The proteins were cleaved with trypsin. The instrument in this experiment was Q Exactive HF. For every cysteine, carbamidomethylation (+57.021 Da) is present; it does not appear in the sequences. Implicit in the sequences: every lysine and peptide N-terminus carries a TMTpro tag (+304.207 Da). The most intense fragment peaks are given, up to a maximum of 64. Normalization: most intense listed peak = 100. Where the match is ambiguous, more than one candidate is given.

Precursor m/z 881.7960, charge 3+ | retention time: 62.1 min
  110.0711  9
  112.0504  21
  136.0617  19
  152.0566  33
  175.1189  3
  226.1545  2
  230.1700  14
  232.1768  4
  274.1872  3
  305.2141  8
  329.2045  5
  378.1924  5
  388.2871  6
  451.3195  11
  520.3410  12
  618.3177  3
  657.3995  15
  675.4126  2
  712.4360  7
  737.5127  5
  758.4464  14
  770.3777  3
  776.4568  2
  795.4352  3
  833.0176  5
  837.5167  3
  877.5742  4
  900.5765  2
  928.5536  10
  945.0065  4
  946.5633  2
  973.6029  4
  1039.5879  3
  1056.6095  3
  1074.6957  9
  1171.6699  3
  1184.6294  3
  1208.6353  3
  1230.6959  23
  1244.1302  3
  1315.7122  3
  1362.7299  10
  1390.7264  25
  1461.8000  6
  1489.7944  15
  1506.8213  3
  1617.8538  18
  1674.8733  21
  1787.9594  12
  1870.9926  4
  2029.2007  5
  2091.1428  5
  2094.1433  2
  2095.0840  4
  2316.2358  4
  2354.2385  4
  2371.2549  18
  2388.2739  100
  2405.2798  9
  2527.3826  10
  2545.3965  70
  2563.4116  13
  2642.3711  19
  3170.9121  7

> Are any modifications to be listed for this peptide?
Yes. To report: phosphorylation on S13.

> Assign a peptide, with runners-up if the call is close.
- KYNTDCVQGLTHS[Phospho]K [99%]

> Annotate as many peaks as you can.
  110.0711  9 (imm(H))
  112.0504  21 (n/a)
  136.0617  19 (n/a)
  152.0566  33 (n/a)
  175.1189  3 (n/a)
  226.1545  2 (n/a)
  230.1700  14 (n/a)
  232.1768  4 (n/a)
  274.1872  3 (n/a)
  305.2141  8 (tag ion)
  329.2045  5 (y3-H3PO4²⁺)
  378.1924  5 (y3²⁺)
  388.2871  6 (n/a)
  451.3195  11 (y1)
  520.3410  12 (y2-H3PO4)
  618.3177  3 (y2)
  657.3995  15 (y3-H3PO4)
  675.4126  2 (n/a)
  712.4360  7 (n/a)
  737.5127  5 (b1)
  758.4464  14 (y4-H3PO4)
  770.3777  3 (n/a)
  776.4568  2 (n/a)
  795.4352  3 (n/a)
  833.0176  5 (n/a)
  837.5167  3 (n/a)
  877.5742  4 (n/a)
  900.5765  2 (b2)
  928.5536  10 (y6-H3PO4)
  945.0065  4 (b11²⁺)
  946.5633  2 (n/a)
  973.6029  4 (n/a)
  1039.5879  3 (n/a)
  1056.6095  3 (y7-H3PO4)
  1074.6957  9 (n/a)
  1171.6699  3 (n/a)
  1184.6294  3 (n/a)
  1208.6353  3 (n/a)
  1230.6959  23 (b5)
  1244.1302  3 (n/a)
  1315.7122  3 (y9-H3PO4)
  1362.7299  10 (a6)
  1390.7264  25 (b6)
  1461.8000  6 (a7)
  1489.7944  15 (b7)
  1506.8213  3 (n/a)
  1617.8538  18 (b8)
  1674.8733  21 (b9)
  1787.9594  12 (b10)
  1870.9926  4 (b11-H2O)
  2029.2007  5 (n/a)
  2091.1428  5 (n/a)
  2094.1433  2 (n/a)
  2095.0840  4 (b13-H3PO4)
  2316.2358  4 (n/a)
  2354.2385  4 (n/a)
  2371.2549  18 (n/a)
  2388.2739  100 (n/a)
  2405.2798  9 (n/a)
  2527.3826  10 (n/a)
  2545.3965  70 (n/a)
  2563.4116  13 (n/a)
  2642.3711  19 (n/a)
  3170.9121  7 (n/a)

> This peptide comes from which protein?
Sodium/potassium-transporting ATPase subunit alpha-3 (Atp1a3, P06687), residues 44 to 57.

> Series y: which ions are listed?
y1, y2 and y3.